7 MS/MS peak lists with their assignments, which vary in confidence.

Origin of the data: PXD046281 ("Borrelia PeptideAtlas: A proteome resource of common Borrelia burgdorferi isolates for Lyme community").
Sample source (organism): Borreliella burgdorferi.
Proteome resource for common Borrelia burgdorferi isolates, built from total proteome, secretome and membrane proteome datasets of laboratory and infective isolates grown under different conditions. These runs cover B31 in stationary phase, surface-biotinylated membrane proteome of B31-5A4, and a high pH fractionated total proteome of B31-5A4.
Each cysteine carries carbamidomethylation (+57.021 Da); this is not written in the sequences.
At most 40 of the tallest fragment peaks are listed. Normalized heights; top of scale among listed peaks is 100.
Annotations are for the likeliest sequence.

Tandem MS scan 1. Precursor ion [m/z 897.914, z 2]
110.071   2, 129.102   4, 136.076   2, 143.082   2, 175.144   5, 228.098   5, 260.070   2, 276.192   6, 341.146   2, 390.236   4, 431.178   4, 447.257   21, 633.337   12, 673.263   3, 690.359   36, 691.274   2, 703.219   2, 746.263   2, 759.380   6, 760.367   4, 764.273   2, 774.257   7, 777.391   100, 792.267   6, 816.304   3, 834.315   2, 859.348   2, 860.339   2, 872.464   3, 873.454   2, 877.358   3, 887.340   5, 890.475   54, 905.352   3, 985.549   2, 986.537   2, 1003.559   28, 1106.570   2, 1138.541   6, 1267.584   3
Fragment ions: no ion series assigned
Top hit: no reliable match
Neutral mass: 1793.813 Da

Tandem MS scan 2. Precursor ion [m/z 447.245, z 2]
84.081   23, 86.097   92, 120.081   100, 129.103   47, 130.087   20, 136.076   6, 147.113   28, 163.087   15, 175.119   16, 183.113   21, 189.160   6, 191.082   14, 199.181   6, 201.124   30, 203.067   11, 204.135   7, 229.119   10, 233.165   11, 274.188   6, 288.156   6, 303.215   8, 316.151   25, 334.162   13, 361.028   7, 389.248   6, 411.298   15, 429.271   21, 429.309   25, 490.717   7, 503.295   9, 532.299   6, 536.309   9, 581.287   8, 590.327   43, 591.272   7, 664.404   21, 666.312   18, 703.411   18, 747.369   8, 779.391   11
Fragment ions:
- 120.081: F immonium
- 86.097: L/I immonium
- 129.103: y1-18
- 590.327: y6
- 201.124: int IS
- 147.113: y1
- 84.081: K-17 immonium
- 183.113: int IS-18
- 130.087: y1-17
- 703.411: y7
- 503.295: y5
- 204.135: y2
- 389.248: y4
Top hit: (+42.01)-FISNGKGK picked at isotope +1 (90%)
Modifications: acetylation on the N-terminus
Calculated monoisotopic mass: 891.4814 Da
Neutral mass: 892.475 Da (M+1 peak)

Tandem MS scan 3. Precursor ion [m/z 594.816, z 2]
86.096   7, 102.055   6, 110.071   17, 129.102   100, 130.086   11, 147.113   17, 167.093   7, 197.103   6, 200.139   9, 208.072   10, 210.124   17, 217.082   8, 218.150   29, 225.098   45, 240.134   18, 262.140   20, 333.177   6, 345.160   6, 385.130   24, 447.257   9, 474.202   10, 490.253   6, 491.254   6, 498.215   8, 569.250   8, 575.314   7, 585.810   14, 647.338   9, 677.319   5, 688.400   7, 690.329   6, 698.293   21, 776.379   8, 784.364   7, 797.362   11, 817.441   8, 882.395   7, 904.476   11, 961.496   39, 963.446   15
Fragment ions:
- 129.102: y1-18
- 218.150: y2
- 147.113: y1
- 130.086: y1-17
- 647.338: y6
- 200.139: y2-18
- 776.379: y7
- 86.096: L/I immonium
- 102.055: E immonium
- 333.177: y3
Top hit: (+42.01)-KEIESQVDAK (90%)
Modifications: acetylation on the N-terminus
Calculated monoisotopic mass: 1187.6034 Da
Neutral mass: 1187.617 Da

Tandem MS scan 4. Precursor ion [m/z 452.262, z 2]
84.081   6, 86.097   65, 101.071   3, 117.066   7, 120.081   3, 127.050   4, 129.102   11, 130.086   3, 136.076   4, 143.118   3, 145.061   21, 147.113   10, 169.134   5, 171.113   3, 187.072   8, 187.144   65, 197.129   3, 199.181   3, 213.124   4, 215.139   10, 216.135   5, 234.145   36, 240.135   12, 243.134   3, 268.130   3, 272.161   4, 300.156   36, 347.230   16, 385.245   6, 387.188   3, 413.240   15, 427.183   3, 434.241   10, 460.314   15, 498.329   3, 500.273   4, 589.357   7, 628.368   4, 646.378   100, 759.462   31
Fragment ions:
- 646.378: y6
- 86.097: L/I immonium
- 234.145: y2
- 300.156: int LGE
- 759.462: y7
- 347.230: y3
- 460.314: y4
- 413.240: int LGEL
- 129.102: y1-18
- 147.113: y1
- 215.139: int EL-28
- 187.072: int GE
- 589.357: y5
- 84.081: K-17 immonium
- 216.135: y2-18
- 628.368: y6-18
- 171.113: int LG
- 130.086: y1-17
- 243.134: int EL
- 143.118: int LG-28
Top hit: (+42.01)-TLGELISK picked at isotope +1 (90%)
Modifications: acetylation on the N-terminus
Calculated monoisotopic mass: 901.5120 Da
Neutral mass: 902.509 Da (M+1 peak)

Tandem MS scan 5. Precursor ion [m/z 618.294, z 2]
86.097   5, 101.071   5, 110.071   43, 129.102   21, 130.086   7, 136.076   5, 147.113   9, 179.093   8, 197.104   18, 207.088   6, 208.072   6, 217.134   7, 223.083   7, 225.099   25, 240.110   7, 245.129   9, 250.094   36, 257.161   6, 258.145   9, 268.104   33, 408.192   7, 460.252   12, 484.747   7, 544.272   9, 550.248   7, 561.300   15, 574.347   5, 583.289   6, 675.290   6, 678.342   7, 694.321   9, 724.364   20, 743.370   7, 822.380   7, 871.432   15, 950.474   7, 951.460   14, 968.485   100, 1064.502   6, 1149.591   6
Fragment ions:
- 968.485: y8
- 110.071: H immonium
- 129.102: y1-18
- 724.364: y6
- 871.432: y7
- 561.300: y5
- 951.460: y8-17
- 460.252: y4
- 258.145: y2-17
- 245.129: int PF
- 544.272: y5-17
- 147.113: y1
- 694.321: int PFYTGQ
- 217.134: int PF-28
- 950.474: y8-18
- 130.086: y1-17
- 484.747: y8^2
- 408.192: int PFY
- 257.161: y2-18
- 101.071: Q immonium
- 136.076: Y immonium
Top hit: (+42.01)-SHPFYTGQQK picked at isotope +1 (90%)
Modifications: acetylation on the N-terminus
Calculated monoisotopic mass: 1233.5778 Da
Neutral mass: 1234.573 Da (M+1 peak)

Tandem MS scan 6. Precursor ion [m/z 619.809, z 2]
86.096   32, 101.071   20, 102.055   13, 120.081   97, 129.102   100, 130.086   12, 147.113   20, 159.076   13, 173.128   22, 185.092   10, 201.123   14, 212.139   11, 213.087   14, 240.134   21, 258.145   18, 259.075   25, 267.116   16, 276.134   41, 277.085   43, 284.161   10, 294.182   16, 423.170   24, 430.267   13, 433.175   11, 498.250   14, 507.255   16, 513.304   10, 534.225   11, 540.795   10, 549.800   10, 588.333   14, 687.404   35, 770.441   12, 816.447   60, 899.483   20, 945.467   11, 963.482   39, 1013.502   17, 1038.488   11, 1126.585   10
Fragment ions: no ion series assigned
Top hit: no peptide assigned
Neutral mass: 1237.603 Da

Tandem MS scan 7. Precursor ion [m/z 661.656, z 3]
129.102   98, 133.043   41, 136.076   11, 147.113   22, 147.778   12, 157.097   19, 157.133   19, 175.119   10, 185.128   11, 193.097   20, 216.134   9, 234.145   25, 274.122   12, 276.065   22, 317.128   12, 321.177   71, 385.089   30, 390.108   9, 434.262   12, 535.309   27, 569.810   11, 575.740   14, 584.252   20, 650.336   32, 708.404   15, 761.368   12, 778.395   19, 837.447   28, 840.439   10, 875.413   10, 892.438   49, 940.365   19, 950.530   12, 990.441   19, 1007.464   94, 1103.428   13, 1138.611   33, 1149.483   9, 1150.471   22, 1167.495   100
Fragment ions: no ion series assigned
Top hit: unassigned
Neutral mass: 1981.946 Da